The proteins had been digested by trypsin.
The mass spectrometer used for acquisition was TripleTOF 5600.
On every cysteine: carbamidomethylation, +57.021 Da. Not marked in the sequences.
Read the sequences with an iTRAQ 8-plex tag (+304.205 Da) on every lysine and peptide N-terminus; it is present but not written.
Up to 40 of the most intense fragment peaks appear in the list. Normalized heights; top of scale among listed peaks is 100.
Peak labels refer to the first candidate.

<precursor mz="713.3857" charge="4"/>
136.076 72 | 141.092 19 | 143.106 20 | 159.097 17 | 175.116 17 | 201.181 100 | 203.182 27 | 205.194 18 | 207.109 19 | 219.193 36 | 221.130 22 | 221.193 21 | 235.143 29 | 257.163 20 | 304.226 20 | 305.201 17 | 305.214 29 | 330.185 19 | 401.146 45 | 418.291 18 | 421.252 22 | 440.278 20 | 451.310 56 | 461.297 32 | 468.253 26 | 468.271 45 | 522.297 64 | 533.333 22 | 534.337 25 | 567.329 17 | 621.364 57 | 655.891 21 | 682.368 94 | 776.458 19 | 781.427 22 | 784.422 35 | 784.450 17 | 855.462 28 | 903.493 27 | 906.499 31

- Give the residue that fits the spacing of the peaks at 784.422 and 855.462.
  The step is 71.040; alanine (A) has residue mass 71.037 and matches it.

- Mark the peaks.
  b(3): 682.368
Imm-Y: 136.076
y(4): 522.297
y(5): 621.364
b(1): 468.271
int PGMD: 401.146
y(6): 784.422
y(7): 855.462
y(3): 421.252
b(4): 781.427
b(6)++: 655.891
y(2)-NH3: 257.163
a(1): 440.278
b(2): 567.329
y(1): 175.116

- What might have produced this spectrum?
  YVDVPKPGMDVADAYVTFVR - almost certain, 99%

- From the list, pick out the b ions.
  b1, b2, b3, b4 and b6.

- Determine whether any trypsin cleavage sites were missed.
  None were missed.

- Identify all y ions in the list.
  y1, y3, y4, y5, y6 and y7.